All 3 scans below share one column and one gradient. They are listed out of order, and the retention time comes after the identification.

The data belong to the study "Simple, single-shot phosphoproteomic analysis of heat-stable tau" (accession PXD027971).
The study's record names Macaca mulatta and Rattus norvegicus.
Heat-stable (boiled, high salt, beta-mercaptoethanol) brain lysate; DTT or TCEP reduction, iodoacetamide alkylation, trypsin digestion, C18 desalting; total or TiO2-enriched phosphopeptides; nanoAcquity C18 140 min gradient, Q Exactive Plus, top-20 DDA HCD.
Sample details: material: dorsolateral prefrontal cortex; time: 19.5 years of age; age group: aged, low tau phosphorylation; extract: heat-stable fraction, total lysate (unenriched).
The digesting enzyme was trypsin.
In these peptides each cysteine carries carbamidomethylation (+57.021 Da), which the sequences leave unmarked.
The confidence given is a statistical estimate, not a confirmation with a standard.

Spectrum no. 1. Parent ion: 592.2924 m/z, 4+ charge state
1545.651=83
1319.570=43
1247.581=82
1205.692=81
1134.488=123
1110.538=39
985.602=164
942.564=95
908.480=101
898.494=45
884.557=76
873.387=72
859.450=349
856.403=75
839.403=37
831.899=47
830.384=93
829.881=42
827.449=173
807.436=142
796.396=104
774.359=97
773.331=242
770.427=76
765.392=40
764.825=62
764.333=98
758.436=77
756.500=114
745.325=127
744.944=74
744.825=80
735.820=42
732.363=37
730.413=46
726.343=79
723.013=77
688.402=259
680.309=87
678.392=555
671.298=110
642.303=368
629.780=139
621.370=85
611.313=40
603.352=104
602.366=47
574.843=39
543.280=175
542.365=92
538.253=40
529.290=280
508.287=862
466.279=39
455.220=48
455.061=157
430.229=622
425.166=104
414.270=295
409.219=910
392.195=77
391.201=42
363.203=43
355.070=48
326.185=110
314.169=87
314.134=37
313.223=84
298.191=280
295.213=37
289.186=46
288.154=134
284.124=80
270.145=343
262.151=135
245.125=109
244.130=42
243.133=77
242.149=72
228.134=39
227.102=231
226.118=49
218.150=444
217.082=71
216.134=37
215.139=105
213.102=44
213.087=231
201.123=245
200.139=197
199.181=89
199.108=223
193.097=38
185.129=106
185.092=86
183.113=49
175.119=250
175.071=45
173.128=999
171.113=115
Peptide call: SLPELDRDKSDSDTEGLVFSR - firm, 99%
Peak labels:
175.119  y1+
262.151  y2+
409.219  y3+
508.287  y4+
621.370  y5+
678.392  y6+
807.436  y7+
908.480  y8+
1110.538  y10+
201.123  b2+
873.387  b16++
245.125  y2-NH3+
392.195  y3-NH3+
183.113  b2-H2O+
455.220  b8-NH3++
173.128  a2+
611.313  PELDR internal
726.343  PELDRD internal
Elution time: 122.7 minutes

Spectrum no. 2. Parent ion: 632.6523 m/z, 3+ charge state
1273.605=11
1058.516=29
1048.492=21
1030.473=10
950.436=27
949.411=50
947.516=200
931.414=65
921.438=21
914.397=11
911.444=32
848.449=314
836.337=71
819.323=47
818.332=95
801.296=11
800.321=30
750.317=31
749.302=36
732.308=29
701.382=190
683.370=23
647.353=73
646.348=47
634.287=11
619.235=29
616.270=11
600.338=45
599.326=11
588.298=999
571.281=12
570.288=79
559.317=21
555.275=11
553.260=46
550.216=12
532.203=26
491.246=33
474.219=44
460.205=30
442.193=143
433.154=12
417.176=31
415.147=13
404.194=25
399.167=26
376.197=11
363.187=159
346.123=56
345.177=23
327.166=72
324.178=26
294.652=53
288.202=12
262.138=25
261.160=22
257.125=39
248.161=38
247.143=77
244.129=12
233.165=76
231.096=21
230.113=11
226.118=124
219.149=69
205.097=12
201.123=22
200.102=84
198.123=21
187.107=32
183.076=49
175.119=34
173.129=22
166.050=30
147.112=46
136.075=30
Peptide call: AQGFTEDSIVFLPQTDK - firm, 99%
Peak labels:
147.112  y1+
262.138  y2+
363.187  y3+
491.246  y4+
588.298  y5+
294.652  y5++
701.382  y6+
848.449  y7+
947.516  y8+
200.102  b2+
257.125  b3+
404.194  b4+
634.287  b6+
749.302  b7+
836.337  b8+
1048.492  b10+
244.129  y2-H2O+
345.177  y3-H2O+
474.219  y4-NH3+
570.288  y5-H2O+
683.370  y6-H2O+
183.076  b2-NH3+
616.270  b6-H2O+
818.332  b8-H2O+
931.414  b9-H2O+
1030.473  b10-H2O+
376.197  a4+
173.129  SI-CO internal
198.123  PQ-CO internal
201.123  SI internal
205.097  GF internal
219.149  VF-CO internal
226.118  PQ internal
230.113  QT internal
231.096  TE internal
233.165  FL-CO internal
247.143  VF internal
261.160  FL internal
327.166  PQT internal
346.123  TED internal
433.154  TEDS internal
442.193  PQTD internal
Another precursor seems to contribute: KLGDVSPTQIDVSQFGSFKEDTK [z=4] - y2+ 248.161, b6+ 600.338, y8+ 911.444, y9+ 1058.516, y11+ 1273.605
Elution time: 133.9 minutes

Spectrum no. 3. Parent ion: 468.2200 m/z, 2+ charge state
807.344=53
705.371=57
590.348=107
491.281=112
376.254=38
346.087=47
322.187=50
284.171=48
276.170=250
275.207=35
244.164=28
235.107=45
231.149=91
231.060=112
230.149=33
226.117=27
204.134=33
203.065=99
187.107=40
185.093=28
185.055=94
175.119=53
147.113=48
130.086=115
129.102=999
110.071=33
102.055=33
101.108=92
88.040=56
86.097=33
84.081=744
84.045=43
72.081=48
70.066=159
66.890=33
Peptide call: DDDVDTKK - firm, 99%
Peak labels:
147.113  y1+
275.207  y2+
376.254  y3+
491.281  y4+
590.348  y5+
705.371  y6+
231.060  b2+
346.087  b3+
129.102  y1-H2O+
130.086  y1-NH3+
88.040  a1+
203.065  a2+
72.081  imm. V
84.081  imm. K-NH3
101.108  imm. K
Elution time: 15.4 minutes